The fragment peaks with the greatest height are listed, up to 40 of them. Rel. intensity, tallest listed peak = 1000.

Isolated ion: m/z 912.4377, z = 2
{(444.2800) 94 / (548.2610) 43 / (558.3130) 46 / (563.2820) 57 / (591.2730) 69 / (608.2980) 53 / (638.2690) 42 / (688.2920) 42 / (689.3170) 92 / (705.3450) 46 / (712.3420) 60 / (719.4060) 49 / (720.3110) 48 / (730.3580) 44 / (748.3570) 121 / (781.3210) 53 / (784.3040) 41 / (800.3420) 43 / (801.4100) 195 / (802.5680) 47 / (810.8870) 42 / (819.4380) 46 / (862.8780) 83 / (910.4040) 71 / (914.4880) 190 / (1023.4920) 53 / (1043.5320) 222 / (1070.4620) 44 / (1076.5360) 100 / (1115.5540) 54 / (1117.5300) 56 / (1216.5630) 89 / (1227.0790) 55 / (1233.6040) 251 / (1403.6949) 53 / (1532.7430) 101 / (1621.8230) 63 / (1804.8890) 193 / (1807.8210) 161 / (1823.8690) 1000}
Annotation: 444.2800 y4 | 558.3130 y5 | 563.2820 a6 | 591.2730 b6 | 608.2980 y10-H2O++ | 801.4100 y7 | 910.4040 b8 | 914.4880 y8 | 1023.4920 b9 | 1043.5320 y9 | 1216.5630 y10-NH3 | 1233.6040 y10 | 1403.6949 y12 | 1532.7430 y13 | 1823.8690 precursor
Proposed peptides:
1. GFSEGLW(+3.99)EIENNPTVK	0.40
Measured neutral mass: 1822.861 Da

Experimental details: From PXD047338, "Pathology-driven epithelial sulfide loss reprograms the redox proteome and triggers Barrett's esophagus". The sample was obtained from Homo sapiens. Sample details: material: esophageal biopsy. Proteins were digested with trypsin. The peptides were measured on timsTOF Pro 2.